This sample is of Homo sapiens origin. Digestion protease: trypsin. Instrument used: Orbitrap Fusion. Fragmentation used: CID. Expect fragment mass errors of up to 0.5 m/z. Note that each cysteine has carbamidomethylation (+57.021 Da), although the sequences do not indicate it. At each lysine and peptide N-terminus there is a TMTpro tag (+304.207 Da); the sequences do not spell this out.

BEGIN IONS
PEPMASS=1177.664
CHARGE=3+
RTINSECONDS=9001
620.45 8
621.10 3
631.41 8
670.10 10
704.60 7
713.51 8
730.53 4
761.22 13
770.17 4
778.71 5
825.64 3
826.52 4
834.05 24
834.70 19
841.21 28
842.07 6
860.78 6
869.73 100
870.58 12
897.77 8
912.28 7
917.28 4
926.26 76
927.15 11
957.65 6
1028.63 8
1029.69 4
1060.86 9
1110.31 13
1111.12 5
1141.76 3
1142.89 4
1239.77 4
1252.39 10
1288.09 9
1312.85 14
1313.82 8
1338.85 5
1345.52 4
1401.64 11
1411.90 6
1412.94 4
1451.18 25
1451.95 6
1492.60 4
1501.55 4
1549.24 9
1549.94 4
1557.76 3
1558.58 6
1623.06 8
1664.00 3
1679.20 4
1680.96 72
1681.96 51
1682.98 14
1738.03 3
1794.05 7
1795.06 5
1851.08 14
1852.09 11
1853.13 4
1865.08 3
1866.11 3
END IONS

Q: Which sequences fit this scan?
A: SLAHLALNDVSLQALPGDVGNLANLVTLELR - 99%

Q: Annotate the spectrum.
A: 620.45 b9 2+ | 631.41 y5 | 670.10 b10 2+ | 730.53 y6 | 770.17 b12 2+ | 825.64 y7-H2O | 834.05 b13 2+ | 841.21 y16 2+ | 869.73 b14 2+ | 897.77 y17 2+ | 917.28 b15-H2O 2+ | 926.26 b15 2+ | 957.65 y8 | 1028.63 y9 | 1029.69 y9 13C | 1060.86 b18 2+ | 1110.31 b19 2+ | 1141.76 y10 | 1239.77 b9 | 1252.39 b22 2+ or y24-H2O 2+ | 1288.09 b23 2+ | 1312.85 y12 | 1313.82 y12 13C | 1338.85 b10 | 1401.64 b25 2+ | 1411.90 y13 | 1412.94 y13 13C | 1451.18 b26 2+ | 1501.55 b27 2+ | 1664.00 y16-NH3 | 1679.20 b30 2+ | 1680.96 y16 | 1681.96 y16 13C | 1738.03 b14 | 1794.05 y17 | 1795.06 y17 13C | 1851.08 b15 | 1852.09 b15 13C | 1865.08 y18 | 1866.11 y18 13C